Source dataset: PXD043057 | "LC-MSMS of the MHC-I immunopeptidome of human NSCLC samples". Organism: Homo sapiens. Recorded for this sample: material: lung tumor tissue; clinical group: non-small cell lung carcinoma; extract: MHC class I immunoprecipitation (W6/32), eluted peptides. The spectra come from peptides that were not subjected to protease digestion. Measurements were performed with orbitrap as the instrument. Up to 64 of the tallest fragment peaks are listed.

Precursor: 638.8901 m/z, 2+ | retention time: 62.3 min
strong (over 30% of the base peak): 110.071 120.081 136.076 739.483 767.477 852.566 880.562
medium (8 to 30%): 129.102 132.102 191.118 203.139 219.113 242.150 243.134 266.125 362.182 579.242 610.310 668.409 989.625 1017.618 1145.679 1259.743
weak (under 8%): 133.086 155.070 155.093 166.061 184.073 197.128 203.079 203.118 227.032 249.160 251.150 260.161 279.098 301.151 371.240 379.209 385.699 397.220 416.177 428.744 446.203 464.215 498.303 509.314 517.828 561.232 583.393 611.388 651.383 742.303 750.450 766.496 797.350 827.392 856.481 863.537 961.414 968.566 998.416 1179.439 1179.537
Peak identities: 132.102: y1 | 260.161: y2 | 397.220: y3 | 498.303: b4 | 611.388: b5 | 668.409: b6 | 767.477: b7 | 880.562: b8 | 1017.618: b9 | 509.314: b9 2+ | 1145.679: b10 | 242.150: y2-H2O | 243.134: y2-NH3 | 379.209: y3-H2O | 651.383: b6-NH3 | 750.450: b7-NH3 | 863.537: b8-NH3 | 371.240: a3 | 583.393: a5 | 739.483: a7 | 852.566: a8 | 989.625: a9 | 251.150: int LH | 266.125: int HQ | 110.071: imm. H
Putative IDs:
  REIVIGVLHQL - 99%
Mods: none; Theoretical neutral mass: 1275.7663 Da; Precursor error: -0.5 ppm; Explained intensity: 63%; Protein: Max-like protein X (MLX, Q9UH92); Position in protein: 283-293; Measured neutral mass: 1275.766 Da; Stretches of unproven order: R1-V4